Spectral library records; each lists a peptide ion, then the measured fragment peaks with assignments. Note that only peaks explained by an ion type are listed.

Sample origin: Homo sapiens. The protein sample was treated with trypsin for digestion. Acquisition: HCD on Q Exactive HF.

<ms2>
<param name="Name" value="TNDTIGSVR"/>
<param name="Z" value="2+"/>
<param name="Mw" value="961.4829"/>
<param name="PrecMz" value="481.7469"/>
<mz>175.119 216.097 331.123 418.240 531.325 632.369 747.399</mz>
<relInt>44 34 16 100 52 35 68</relInt>
<ion>"y1" "b2" "b3" "y4" "y5" "y6" "y7"</ion>
</ms2>
Probability correct: 0.99